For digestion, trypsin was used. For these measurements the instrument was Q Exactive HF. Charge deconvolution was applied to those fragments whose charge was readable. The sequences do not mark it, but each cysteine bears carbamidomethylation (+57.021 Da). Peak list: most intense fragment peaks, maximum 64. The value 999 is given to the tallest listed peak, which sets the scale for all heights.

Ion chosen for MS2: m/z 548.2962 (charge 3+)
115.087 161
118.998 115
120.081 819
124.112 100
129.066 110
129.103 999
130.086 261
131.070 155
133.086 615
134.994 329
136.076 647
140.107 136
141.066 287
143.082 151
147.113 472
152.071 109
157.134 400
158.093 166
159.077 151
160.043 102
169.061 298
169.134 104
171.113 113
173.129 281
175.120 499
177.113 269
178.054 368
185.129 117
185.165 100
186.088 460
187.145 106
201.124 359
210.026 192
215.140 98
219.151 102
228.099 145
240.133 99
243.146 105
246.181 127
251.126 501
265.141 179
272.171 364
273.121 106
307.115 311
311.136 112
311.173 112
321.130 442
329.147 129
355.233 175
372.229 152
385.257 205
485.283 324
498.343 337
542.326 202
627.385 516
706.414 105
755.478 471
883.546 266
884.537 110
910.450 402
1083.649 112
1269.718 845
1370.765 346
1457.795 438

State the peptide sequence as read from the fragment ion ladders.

Precursor (3+) at m/z 548.2962: neutral mass 1641.867 Da.

In the y series, reading runs from the C-terminus and begins at water plus a proton (19.018):
y1 175.120: +156.102 = R
y2 272.171: +97.051 = P
y3 385.257: +113.086 = L/I
y4 498.343: +113.086 = L/I
y5 627.385: +129.042 = E
y6 755.478: +128.093 = K
y7 883.546: +128.068 = Q
y9 1083.649: +200.103 = a gap consistent with L/I + S, or T + V
y? 1269.718: +186.069 = a gap consistent with W, or A + D, or E + G
y? 1370.765: +101.047 = T
y? 1457.795: +87.030 = S
Between the last y ion and the whole peptide (MH+): 185.08 = a gap consistent with A + N, or G + Q

b ions, from the N-terminus, starting at a proton (1.007):
b2 186.088: +185.081 = a gap consistent with A + N, or G + Q
b3 273.121: +87.033 = S

Partial sequence: <gap 185.081>ST<gap 186.069><gap 200.103>QKELLPR. Any L could be I.

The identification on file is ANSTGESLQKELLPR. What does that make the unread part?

AN weighs 185.080, for the gap of 185.081.
GE weighs 186.064, for the gap of 186.069.
SL weighs 200.116, for the gap of 200.103.
Its calculated mass is 1641.869 Da, and the precursor gives 1641.867.

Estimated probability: 0.99
Fragment annotation: a2 (158.09); b2-NH3 (169.06); y1 (175.12); b2 (186.09); y2 (272.17); b3 (273.12); y3 (385.26); y4 (498.34); y9++ (542.33); y5 (627.39); y6 (755.48); y7 (883.55); y9 (1083.65); y11 (1269.72); y12 (1370.77); y13 (1457.80)